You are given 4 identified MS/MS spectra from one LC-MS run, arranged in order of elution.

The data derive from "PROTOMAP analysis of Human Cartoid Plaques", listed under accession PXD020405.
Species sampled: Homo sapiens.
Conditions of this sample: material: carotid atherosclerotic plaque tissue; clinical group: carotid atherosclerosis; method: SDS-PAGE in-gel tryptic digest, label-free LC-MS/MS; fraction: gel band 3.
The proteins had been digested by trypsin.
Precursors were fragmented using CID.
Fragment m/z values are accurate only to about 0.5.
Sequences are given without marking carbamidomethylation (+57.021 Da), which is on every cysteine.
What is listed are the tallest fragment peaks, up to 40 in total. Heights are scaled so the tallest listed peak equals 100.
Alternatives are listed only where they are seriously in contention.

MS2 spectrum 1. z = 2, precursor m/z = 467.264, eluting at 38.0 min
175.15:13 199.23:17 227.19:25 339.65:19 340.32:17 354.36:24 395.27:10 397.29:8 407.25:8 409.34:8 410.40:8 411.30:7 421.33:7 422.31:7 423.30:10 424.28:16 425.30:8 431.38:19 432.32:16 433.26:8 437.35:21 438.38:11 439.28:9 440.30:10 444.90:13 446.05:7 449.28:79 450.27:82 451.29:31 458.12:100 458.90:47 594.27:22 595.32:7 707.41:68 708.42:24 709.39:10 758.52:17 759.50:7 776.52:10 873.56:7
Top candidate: IILGGSM(+15.99)AR
Posterior probability: 98%
Could also be: none
Cleavages seen: 4 of 8; Protein match: Thrombospondin-3 (THBS3, P49746); Position in protein: 189-197; Order taken from the database: G5-A8
Fragment ions: y1 175.15, a2 199.23, b2 227.19, b3 340.32, y7^2+ 354.36, b4 397.29, precursor-18^2+ 458.12, y6 594.27, y6 13C 595.32, y7 707.41, y7 13C 708.42

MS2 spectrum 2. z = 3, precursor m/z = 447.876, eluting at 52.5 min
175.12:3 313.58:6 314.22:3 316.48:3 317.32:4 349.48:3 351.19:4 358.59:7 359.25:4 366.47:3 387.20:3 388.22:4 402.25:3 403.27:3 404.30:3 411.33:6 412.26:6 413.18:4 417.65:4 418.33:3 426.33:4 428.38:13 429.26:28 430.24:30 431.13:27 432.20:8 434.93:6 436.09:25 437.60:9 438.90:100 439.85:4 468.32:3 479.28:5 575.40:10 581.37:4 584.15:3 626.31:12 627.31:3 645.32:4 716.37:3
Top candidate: SSGIENGAFQGM(+15.99)K
Posterior probability: 90%
Could also be: none
Cleavages seen: 6 of 12; Protein match: Decorin (DCN, P07585); Position in protein: 188-200; Order taken from the database: G3-E5, N6-G7, G11-K13
Fragment ions: b2 175.12, y3 351.19, y8^2+ 434.93, y4 479.28, y11-18^2+ 575.40, y5 626.31, b7 645.32, b8 716.37

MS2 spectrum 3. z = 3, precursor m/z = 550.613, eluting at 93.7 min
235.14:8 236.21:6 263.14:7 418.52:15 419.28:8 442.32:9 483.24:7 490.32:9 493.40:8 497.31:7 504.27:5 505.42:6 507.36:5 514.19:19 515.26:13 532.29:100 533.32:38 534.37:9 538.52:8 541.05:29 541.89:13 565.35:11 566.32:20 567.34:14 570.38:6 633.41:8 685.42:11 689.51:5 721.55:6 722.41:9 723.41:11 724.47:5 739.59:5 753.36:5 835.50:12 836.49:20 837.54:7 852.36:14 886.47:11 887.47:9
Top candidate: LEAM(+15.99)YEVIDQGPIR
Posterior probability: 90%
Could also be: none
Cleavages seen: 7 of 13; Protein match: Coiled-coil domain-containing protein 80 (CCDC80, Q76M96); Position in protein: 254-267; Order taken from the database: L1-Y5, P12-R14
Fragment ions: y4 442.32, b8^2+ 483.24, y9^2+ 514.19, b9^2+ 541.05, y5 570.38, b11^2+ 633.41, y6 685.42, b6 753.36, b7 852.36

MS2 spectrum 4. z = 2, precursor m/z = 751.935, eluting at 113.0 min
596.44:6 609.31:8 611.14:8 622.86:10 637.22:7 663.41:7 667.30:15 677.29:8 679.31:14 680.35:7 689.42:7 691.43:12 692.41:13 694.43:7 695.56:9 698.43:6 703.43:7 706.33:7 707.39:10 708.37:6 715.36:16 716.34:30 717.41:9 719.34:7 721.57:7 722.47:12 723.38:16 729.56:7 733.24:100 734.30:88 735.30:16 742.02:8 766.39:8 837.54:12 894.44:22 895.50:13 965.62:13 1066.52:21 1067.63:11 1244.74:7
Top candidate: LPLLTAGAVASGFSAK
Posterior probability: 99%
Could also be: none
Cleavages seen: 8 of 15; Protein match: Atrial natriuretic peptide receptor 2 (NPR2, P20594); Position in protein: 117-132; Order taken from the database: P2-L4, S11-K16
Fragment ions: y6 596.44, b6 609.31, y7 667.30, y15^2+ 695.56, b8-18 719.34, y8 766.39, y9 837.54, y10 894.44, y10 13C 895.50, y11 965.62, y12 1066.52, y12 13C 1067.63